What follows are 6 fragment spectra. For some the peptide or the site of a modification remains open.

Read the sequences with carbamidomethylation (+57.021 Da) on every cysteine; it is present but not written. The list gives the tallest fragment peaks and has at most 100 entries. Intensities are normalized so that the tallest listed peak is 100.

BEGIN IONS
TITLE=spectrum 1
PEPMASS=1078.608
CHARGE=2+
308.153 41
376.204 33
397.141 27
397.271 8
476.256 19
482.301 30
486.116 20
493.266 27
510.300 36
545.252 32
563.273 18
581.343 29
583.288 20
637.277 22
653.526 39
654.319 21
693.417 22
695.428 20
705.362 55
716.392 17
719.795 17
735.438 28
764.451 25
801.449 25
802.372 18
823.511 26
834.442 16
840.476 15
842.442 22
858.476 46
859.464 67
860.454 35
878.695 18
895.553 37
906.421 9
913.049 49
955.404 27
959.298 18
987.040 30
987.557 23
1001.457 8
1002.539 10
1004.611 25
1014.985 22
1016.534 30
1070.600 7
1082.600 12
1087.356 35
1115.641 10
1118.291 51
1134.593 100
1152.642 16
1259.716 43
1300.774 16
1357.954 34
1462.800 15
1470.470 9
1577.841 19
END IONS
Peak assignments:
ion	m/z
b5+	581.343
y7+	801.449
y8+	858.476
b9-H2O+	1004.611
y13+	1462.800
Likeliest peptide: ALPLWLSLQYLGLDGIVER
Reliability: 0.60

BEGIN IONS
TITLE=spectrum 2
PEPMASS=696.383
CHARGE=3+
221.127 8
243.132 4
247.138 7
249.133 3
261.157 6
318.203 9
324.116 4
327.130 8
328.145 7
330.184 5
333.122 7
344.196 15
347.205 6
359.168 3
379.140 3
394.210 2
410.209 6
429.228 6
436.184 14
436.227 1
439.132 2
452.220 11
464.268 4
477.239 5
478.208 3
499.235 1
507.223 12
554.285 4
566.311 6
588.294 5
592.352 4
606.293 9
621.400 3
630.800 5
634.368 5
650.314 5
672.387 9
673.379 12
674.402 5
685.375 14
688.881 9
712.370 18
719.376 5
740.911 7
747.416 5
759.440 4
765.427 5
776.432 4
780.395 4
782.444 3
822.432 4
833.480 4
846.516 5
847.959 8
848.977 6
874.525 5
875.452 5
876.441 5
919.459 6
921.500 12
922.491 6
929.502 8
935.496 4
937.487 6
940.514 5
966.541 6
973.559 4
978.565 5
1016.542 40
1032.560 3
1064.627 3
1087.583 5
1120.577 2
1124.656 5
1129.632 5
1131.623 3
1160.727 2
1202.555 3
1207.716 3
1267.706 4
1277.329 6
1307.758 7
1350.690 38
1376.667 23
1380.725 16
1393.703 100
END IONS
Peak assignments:
ion	m/z
b3+	394.210
y3+	436.184
y4+	507.223
y5+	606.293
y6+	719.376
y8+	929.502
b9-H2O+	940.514
y9+	1016.542
y10+	1129.632
y13+	1380.725
Likeliest peptide: FVFTLVGGHISPLLVACEK
Reliability: 0.99

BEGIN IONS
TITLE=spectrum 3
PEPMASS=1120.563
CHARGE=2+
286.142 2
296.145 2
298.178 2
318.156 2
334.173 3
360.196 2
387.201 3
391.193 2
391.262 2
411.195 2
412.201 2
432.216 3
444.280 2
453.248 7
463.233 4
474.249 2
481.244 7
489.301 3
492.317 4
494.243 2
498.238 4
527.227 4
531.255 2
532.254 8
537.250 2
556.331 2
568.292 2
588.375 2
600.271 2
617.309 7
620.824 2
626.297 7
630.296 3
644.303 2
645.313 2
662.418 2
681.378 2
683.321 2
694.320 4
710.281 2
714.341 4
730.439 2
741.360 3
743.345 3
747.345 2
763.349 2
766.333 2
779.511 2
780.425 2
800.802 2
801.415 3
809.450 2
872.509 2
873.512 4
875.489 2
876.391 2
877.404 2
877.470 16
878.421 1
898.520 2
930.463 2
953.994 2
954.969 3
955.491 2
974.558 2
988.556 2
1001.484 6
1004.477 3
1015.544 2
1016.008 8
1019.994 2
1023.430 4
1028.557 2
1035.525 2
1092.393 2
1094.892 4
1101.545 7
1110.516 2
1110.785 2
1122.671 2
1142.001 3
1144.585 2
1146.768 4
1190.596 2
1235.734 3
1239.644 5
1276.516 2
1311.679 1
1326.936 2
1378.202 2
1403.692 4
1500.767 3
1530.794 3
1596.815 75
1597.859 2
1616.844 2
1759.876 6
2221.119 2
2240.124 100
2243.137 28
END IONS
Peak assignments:
ion	m/z
b3+	334.173
a4+	453.248
b4-H2O+	463.233
b4+	481.244
b5-H2O+	626.297
b5+	644.303
b6+	741.360
y8+	898.520
y16++	953.994
b8+	1001.484
y11+	1239.644
y14+	1596.815
y15+	1759.876
parent+	2240.124
Likeliest peptide: SVFFYPPYPDEIHGVFAVR
Reliability: 0.90

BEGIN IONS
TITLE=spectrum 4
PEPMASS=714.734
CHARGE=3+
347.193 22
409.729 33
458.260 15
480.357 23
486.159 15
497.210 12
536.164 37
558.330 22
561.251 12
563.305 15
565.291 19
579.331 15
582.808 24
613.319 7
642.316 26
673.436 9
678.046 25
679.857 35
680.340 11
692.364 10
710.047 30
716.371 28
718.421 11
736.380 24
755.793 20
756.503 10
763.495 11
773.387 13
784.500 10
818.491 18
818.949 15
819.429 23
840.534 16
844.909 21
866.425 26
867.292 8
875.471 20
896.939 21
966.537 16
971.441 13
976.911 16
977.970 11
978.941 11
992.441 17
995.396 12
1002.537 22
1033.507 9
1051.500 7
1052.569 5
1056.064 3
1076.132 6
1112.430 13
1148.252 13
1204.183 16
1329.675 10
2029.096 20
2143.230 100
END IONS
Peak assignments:
ion	m/z
y3+	347.193
y5+	565.291
y10++	582.808
y12++	679.857
a7+	756.503
b7+	784.500
y17++	966.537
y18+	2029.096
Likeliest peptide: IPALLYLPPTHTFLAFAEK
Reliability: 0.90

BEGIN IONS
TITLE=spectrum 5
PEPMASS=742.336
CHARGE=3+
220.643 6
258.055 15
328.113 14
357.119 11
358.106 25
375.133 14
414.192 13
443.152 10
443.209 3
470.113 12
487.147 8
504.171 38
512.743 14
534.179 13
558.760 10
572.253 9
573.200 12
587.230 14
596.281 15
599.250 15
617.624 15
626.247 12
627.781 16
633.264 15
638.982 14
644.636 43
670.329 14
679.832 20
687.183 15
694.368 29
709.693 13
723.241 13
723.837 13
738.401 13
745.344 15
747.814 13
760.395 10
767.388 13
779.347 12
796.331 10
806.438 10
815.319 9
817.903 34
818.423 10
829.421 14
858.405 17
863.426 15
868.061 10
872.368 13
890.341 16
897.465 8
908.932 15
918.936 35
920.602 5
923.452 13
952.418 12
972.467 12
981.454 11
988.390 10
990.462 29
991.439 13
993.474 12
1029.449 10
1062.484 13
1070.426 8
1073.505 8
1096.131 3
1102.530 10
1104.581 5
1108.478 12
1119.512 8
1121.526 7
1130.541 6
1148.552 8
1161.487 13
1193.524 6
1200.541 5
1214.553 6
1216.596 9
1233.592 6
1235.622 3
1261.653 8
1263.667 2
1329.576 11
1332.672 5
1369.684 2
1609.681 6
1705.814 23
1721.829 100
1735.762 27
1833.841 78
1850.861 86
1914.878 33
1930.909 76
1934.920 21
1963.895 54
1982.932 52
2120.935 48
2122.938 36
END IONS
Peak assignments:
ion	m/z
b3-H2O+	357.119
b3-NH3+	358.106
b3+	375.133
b4-NH3+	487.147
b4+	504.171
b5-H2O+	573.200
y17+++	617.624
y13-NH3++	679.832
y8+	760.395
y15++	817.903
y9+	897.465
y18-H2O++	981.454
y18++	990.462
y11-H2O+	1130.541
y11+	1148.552
y12+	1261.653
y16+	1721.829
y17-NH3+	1833.841
y17+	1850.861
Likeliest peptide: NMEESCVNLNHHGLGPMGTK
Reliability: 0.90

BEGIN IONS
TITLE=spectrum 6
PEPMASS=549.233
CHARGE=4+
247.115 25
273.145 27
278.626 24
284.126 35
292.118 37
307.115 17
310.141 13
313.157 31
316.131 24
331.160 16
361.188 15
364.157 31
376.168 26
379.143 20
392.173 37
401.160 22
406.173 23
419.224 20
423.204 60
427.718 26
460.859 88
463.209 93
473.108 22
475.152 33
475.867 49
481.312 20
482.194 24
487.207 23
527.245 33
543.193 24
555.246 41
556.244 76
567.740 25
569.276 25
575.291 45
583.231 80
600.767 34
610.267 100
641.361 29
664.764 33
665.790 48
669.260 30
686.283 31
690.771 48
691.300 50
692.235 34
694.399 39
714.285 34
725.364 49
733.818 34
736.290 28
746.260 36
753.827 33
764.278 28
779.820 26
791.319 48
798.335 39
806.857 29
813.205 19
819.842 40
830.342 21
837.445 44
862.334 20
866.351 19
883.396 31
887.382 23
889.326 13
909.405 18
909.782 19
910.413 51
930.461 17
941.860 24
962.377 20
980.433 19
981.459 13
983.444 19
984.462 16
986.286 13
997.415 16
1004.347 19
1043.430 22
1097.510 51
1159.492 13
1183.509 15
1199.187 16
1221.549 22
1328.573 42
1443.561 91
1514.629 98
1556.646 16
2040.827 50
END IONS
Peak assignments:
ion	m/z
PGE internal	284.126
FAC internal	379.143
y3+	392.173
b3+	423.204
y4+	463.209
a4+	555.246
b9-NH3++	567.740
b4+	583.231
y5+	610.267
y16+++	686.283
b11++	736.290
b7+	866.351
y7+	883.396
y15-H2O++	941.860
y8+	1043.430
y10+	1328.573
y12+	1514.629
Likeliest peptide: HRECPGEERCCLFACGR
Reliability: 0.99

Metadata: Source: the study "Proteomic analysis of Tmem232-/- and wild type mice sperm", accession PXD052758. The sample was prepared from Mus musculus. The digesting enzyme was trypsin. Instrument | timsTOF Pro. Processing: isotope clusters collapsed and converted to charge 1; other peaks left as measured.